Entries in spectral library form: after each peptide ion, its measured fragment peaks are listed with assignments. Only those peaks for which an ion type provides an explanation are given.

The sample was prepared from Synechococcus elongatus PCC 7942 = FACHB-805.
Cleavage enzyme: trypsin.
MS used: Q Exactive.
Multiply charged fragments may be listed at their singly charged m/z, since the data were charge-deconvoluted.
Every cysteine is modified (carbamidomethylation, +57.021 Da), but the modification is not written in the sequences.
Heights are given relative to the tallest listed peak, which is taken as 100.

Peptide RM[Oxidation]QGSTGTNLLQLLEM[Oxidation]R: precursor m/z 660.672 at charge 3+
141.066 = 5 <int TG-H2O>
158.092 = 6 <y1-NH3>
159.076 = 9 <int TG>
175.119 = 33 <y1>
199.181 = 11 <int LL-CO>
200.139 = 12 <int NL-CO>
214.155 = 6 <int LQ-CO>
216.098 = 10 <int TN>
225.124 = 5 <int LE-H2O>
227.176 = 7 <int LL>
228.134 = 7 <int NL>
242.150 = 21 <int LQ>
243.133 = 5 <int LE>
255.109 = 6 <int QGS-H2O>
258.156 = 35 <y2-CH4SO>
273.119 = 6 <int QGS>
322.154 = 30 <y2>
355.233 = 7 <int LLQ>
387.200 = 23 <y3-CH4SO>
432.202 = 7 <b3>
451.197 = 48 <y3>
466.206 = 7 <b9-H2O++>
489.225 = 9 <b4>
500.282 = 43 <y4-CH4SO>
564.281 = 59 <y4>
576.255 = 12 <b5>
613.368 = 52 <y5-CH4SO>
734.330 = 13 <b7>
741.424 = 100 <y6-CH4SO>
787.412 = 8 <y6-H2O>
788.402 = 21 <y6-NH3>
805.422 = 86 <y6>
817.360 = 14 <b8-H2O>
835.368 = 20 <b8>
854.509 = 56 <y7-CH4SO>
885.417 = 25 <b9-CH4SO>
918.508 = 32 <y7>
949.416 = 90 <b9>
998.500 = 8 <b10-CH4SO>
1062.496 = 50 <b10>
1175.587 = 17 <b11>
Confidence in the match: 99%